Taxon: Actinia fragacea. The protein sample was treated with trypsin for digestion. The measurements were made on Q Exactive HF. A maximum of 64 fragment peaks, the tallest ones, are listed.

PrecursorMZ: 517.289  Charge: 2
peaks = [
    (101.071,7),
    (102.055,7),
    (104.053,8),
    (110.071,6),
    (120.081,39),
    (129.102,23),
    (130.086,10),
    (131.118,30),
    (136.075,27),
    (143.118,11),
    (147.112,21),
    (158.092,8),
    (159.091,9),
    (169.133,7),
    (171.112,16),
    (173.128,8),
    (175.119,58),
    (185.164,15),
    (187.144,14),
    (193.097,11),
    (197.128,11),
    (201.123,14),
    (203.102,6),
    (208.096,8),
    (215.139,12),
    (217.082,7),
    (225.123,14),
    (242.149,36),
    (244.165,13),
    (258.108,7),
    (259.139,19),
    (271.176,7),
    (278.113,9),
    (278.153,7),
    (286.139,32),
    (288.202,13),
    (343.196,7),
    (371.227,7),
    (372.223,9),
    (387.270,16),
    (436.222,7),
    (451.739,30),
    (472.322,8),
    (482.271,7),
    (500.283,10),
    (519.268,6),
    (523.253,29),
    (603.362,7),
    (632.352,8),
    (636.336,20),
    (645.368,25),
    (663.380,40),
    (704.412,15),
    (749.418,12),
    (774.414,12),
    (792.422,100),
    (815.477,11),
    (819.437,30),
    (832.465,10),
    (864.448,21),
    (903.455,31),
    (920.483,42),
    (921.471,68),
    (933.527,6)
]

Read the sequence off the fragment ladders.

The precursor, m/z 517.289 with charge state 2+, has neutral mass 1032.563 Da.

y fragments, read from the C-terminus, starting with one water and one proton (19.018):
y1 175.119: +156.101 = R
y2 288.202: +113.083 = L/I
y4 472.322: +184.120 = possibly A + L/I
y5 603.362: +131.040 = M
y6 704.412: +101.050 = T
y7 819.437: +115.025 = D
y8 920.483: +101.046 = T
MH+ - last y ion: 113.09 = L/I

The steps fix LTDTM<gap 184.120>LR, where a mass stands for residues that they leave open. Each L may be isoleucine.

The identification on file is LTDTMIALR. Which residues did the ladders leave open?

184.120 = IA (calculated 184.121)
Its calculated mass is 1032.564 Da, and the precursor gives 1032.563.

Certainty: high
Peaks accounted for: {"175.119": "y1", "920.483": "y8", "903.455": "y8-NH3", "819.437": "y7", "451.739": "y8-H2O 2+", "704.412": "y6", "187.144": "a2", "288.202": "y2", "215.139": "b2", "197.128": "b2-H2O", "472.322": "y4", "104.053": "M immonium", "158.092": "y1-NH3", "271.176": "y2-NH3", "603.362": "y5"}